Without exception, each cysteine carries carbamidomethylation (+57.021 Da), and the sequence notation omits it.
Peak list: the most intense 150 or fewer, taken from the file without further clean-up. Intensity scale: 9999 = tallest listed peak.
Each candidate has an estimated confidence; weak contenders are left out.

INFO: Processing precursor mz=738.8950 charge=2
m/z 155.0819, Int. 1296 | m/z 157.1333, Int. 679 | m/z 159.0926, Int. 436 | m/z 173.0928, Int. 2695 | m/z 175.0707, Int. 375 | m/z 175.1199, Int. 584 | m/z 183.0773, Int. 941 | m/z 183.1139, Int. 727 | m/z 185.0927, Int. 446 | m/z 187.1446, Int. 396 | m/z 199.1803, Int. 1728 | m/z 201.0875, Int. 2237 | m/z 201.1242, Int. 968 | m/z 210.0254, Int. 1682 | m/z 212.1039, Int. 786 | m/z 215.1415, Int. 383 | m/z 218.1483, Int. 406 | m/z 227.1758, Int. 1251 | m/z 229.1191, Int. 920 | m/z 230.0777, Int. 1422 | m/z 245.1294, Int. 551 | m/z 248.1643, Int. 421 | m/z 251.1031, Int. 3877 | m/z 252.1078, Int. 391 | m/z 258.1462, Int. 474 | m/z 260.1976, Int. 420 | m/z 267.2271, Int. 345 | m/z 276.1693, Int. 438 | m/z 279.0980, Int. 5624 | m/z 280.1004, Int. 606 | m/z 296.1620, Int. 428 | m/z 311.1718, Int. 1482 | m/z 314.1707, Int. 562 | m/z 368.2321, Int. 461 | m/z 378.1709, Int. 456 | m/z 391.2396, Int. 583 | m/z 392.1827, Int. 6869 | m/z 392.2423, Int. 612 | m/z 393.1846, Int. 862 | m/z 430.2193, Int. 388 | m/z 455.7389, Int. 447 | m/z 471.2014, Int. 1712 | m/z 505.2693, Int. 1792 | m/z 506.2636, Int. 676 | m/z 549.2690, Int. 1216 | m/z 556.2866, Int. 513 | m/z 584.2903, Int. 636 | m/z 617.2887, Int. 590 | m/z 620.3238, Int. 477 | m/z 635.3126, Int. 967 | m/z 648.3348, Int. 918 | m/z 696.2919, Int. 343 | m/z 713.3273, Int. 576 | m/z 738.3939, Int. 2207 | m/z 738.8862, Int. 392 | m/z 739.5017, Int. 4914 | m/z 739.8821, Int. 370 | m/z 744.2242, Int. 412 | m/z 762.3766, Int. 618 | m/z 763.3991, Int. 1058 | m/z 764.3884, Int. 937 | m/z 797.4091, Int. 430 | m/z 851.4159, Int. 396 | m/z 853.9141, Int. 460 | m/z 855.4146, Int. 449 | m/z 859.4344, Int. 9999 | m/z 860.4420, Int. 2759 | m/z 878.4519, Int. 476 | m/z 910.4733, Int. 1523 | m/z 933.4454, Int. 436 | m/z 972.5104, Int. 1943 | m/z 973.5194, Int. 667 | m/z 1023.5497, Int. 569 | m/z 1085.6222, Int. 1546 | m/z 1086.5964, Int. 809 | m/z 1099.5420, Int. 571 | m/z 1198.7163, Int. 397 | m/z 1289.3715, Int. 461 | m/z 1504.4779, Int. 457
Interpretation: DYILIPNVCIEK - 99%
Theoretical neutral mass: 1475.7694 Da | Precursor mass error: +4.1 ppm | Bonds covered: 7 of 11 | Observed mass: 1475.775 Da
Ions assigned: int IL-28 = 199.1803, int PN = 212.1039, int IL = 227.1758, a2 = 251.1031, a2 13C = 252.1078, y2-18 = 258.1462, b2 = 279.0980, b2 13C = 280.1004, int PNV = 311.1718, b3 = 392.1827, b3 13C = 393.1846, y7^2+ = 430.2193, int PNVC = 471.2014, b4 = 505.2693, y4 = 549.2690, y5 = 648.3348, int PNVCIE = 713.3273, precursor^2+ = 738.8862, y6 = 762.3766, y7 = 859.4344, y7 13C = 860.4420, y8 = 972.5104, y8 13C = 973.5194, y9 = 1085.6222

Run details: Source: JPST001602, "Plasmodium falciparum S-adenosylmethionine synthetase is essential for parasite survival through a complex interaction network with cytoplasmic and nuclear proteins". Conditions of this sample: organism: Plasmodium falciparum; strain: NF54; extract: streptavidin pull-down of biotinylated proteins; method: nanoLC-MS/MS Orbitrap Exploris 480 DDA positive mode. Protein cleavage by trypsin. Precursor fragmentation: HCD.